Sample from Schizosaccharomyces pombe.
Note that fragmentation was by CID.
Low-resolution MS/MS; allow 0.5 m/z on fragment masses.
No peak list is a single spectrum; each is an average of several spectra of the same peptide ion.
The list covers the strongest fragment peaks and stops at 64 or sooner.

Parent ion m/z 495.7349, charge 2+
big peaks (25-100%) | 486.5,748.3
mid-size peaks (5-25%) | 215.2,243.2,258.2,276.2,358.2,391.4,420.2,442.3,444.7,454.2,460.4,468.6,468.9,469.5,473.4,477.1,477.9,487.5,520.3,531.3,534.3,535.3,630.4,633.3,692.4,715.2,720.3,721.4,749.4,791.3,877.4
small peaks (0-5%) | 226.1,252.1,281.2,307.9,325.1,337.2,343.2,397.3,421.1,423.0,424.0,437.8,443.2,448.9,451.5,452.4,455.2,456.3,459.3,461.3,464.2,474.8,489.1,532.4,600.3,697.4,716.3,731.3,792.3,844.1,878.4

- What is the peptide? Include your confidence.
  LEDLEDEK - 99%

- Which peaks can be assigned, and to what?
  276.2	y2
520.3	y4
633.3	y5
748.3	y6
877.4	y7
243.2	b2
358.2	b3
600.3	b5
715.2	b6
258.2	y2-18
731.3	y6-17
697.4	b6-18
215.2	a2
486.5	precursor-18^2
716.3	b6 iso1
749.4	y6 iso1
878.4	y7 iso1

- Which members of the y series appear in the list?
  y2, y4, y5, y6 and y7.

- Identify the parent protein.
  Protein transport protein sec31 (sec31, O13637), residues 663 to 670.

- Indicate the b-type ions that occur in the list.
  b2, b3, b5 and b6.

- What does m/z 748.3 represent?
  The ion y6 gives the peak at m/z 748.3; it corresponds to the last 6 residues (DLEDEK), charge 1+.